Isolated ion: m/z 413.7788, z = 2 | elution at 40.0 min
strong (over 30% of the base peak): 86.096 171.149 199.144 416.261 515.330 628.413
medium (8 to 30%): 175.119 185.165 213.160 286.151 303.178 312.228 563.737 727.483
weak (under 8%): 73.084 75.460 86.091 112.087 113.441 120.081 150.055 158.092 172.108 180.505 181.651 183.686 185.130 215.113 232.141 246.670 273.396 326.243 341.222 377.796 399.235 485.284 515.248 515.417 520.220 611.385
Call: VVILNLR
Confidence: low
Next best: VVLLNIR (low)
Measured neutral mass: 825.543 Da
Labelled peaks, assuming the first:
86.096,imm L/I
112.087,imm R-NH3
158.092,y1-NH3
171.149,a2
175.119,y1
185.165,int. VI-CO
199.144,b2
213.160,int. VI
312.228,b3
326.243,int. VIL
515.330,y4
611.385,y5-NH3
628.413,y5
727.483,y6

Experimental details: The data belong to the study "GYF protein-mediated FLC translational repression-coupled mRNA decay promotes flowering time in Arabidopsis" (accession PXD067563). The sample was prepared from Arabidopsis thaliana. Sample conditions: material: seedlings; time: 1 week old; genotype: gyf-1 complemented with pGYF1-GYF1-GFP; treatment: GFP-Trap pull-down; extract: GFP-Trap immunoprecipitate, on-bead digest. The protease here was trypsin. The measurements used Orbitrap Eclipse as the mass spectrometer and HCD for fragmentation.